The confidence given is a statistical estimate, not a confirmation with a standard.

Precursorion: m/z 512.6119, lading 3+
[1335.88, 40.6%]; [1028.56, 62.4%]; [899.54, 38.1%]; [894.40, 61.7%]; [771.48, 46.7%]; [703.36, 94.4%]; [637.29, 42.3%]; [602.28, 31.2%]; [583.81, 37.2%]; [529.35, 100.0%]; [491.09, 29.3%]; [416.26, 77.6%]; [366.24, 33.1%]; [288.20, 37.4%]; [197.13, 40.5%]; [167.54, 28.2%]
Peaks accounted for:
288.20,y2
416.26,y3
529.35,y4
771.48,y6
899.54,y7
1028.56,y8
637.29,b5
894.40,b7
703.36,y11-NH3^2+
Proposed peptide: IQEHEQEIIQLR
Posterior probability: 99%
Monoisotopic mass: 1534.8104 Da; Share of listed intensity explained: 70%

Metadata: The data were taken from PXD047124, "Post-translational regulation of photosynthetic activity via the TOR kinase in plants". Organism(s): Nicotiana benthamiana. Experimental condition: material: leaf; treatment: biotin labelling; extract: streptavidin enrichment of biotinylated proteins. The digest was prepared with trypsin. Spectra were recorded on Q Exactive using HCD fragmentation.